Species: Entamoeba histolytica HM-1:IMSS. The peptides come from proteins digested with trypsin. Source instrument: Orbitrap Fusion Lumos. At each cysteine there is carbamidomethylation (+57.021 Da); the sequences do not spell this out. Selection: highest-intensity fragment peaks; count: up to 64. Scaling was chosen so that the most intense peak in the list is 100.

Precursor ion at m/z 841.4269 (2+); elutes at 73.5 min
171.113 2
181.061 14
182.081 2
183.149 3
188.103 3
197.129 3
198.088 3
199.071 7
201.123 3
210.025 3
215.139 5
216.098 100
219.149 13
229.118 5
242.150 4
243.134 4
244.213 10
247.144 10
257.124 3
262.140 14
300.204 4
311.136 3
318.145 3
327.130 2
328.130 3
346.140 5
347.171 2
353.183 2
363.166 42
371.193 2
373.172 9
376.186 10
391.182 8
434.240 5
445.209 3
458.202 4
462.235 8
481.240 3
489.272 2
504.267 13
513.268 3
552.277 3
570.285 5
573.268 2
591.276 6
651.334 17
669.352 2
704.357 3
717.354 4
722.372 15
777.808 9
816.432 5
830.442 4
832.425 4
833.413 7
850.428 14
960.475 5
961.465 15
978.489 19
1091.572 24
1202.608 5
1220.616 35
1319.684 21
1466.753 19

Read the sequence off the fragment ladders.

Taking the precursor at m/z 841.4269 with its charge of 2+, we get a neutral mass of 1680.839 Da.

Reading from the C-terminal end, the y series starts at water plus a proton (19.018):
y2 262.140: +243.122 = a gap that could be D + K, or R + S
y3 391.182: +129.042 = E
y4 504.267: +113.085 = L/I
y5 651.334: +147.067 = F
y6 722.372: +71.038 = A
y7 850.428: +128.056 = Q
y8 978.489: +128.061 = Q
y9 1091.572: +113.083 = L/I
y10 1220.616: +129.044 = E
y11 1319.684: +99.068 = V
y12 1466.753: +147.069 = F
Gap from the last y ion to MH+: 215.09 = a gap that could be N + T, or Q + S

Reading the b ions from the N-terminus, with a proton (1.007) as the start:
b2 216.098: +215.091 = a gap that could be N + T, or Q + S
b3 363.166: +147.068 = F
b4 462.235: +99.069 = V
b5 591.276: +129.041 = E
b6 704.357: +113.081 = L/I
b7 832.425: +128.068 = Q
b8 960.475: +128.050 = Q

What the steps support is <gap 215.091>FVELQQAFLE<gap 243.122>; they leave the rest open. L = Leu or Ile.

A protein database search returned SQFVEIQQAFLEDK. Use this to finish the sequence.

215.091 Da is SQ, whose residues add up to 215.091.
243.122 Da is DK, whose residues add up to 243.122.
Its calculated mass is 1680.836 Da, and the precursor gives 1680.839.

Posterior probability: 99%
Annotated peaks:
  262.14 y2
  391.18 y3
  504.27 y4
  651.33 y5
  722.37 y6
  850.43 y7
  978.49 y8
  1091.57 y9
  1220.62 y10
  1319.68 y11
  1466.75 y12
  216.10 b2
  363.17 b3
  462.24 b4
  591.28 b5
  704.36 b6
  832.43 b7
  960.48 b8
  373.17 y3-H2O
  961.47 y8-NH3
  481.24 y8-NH3++
  1202.61 y10-H2O
  198.09 b2-H2O
  199.07 b2-NH3
  346.14 b3-NH3
  445.21 b4-NH3
  573.27 b5-H2O
  188.10 a2
  434.24 a4
  201.12 VE-CO internal
  215.14 EI-CO internal
  219.15 FV-CO internal
  229.12 VE internal
  242.15 IQ internal
  243.13 EI internal
  247.14 FV internal
  257.12 QQ internal
  347.17 QAF internal
  353.18 EIQ-H2O internal
  371.19 EIQ internal
  376.19 FVE internal
  489.27 FVEI internal